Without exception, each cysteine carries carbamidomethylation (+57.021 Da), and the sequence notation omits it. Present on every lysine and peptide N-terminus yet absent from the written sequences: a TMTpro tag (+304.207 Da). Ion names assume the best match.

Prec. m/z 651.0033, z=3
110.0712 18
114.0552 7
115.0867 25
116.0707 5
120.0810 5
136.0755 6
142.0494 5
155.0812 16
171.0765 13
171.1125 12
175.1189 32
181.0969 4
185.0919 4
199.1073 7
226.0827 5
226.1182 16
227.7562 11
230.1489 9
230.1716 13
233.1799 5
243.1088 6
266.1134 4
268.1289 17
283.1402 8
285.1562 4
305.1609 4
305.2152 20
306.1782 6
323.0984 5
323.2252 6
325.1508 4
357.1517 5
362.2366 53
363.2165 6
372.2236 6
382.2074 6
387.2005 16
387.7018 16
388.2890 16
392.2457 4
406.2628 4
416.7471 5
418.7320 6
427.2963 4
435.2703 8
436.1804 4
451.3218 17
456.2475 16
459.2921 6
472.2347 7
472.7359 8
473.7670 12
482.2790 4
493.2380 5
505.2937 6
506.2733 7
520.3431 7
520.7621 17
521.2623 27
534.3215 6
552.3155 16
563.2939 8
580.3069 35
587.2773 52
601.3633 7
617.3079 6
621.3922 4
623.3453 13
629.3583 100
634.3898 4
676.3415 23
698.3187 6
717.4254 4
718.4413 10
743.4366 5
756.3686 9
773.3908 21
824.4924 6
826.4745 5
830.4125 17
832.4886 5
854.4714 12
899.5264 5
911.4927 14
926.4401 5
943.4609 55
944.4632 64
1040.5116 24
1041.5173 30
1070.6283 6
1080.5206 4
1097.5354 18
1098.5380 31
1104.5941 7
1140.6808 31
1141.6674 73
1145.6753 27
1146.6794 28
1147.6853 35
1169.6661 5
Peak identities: 120.0810 = F immonium | 175.1189 = y1 | 268.1289 = internal PP(ox)G | 283.1402 = internal GPQ | 305.1609 = y2-NH3 | 305.2152 = intact tag | 325.1508 = internal GPP(ox)G | 362.2366 = b1 | 387.2005 = y7^2+ | 459.2921 = b2 | 472.2347 = y9^2+ | 472.7359 = y9^2+ M+1 | 493.2380 = internal PP(ox)GPQ | 506.2733 = y4 | 520.7621 = y10^2+ | 563.2939 = y5 | 601.3633 = a4 | 629.3583 = b4 | 676.3415 = y6 | 756.3686 = y7-NH3 | 773.3908 = y7 | 826.4745 = a6 | 830.4125 = y8 | 854.4714 = b6 | 911.4927 = b7 | 926.4401 = y9-NH3 | 943.4609 = y9 | 944.4632 = y9 M+1 | 1040.5116 = y10 | 1041.5173 = y10 M+1 | 1080.5206 = y11-NH3 | 1097.5354 = y11
Best candidate: GPP(ox)GPQGPP(ox)GPP(ox)GPSFR
Confidence: 70%
Observed mass: 1949.988 Da

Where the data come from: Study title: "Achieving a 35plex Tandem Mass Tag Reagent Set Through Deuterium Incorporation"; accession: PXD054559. Derived from Homo sapiens. The sample: material: cells. Proteins were subjected to digestion with trypsin. Precursors were fragmented using HCD.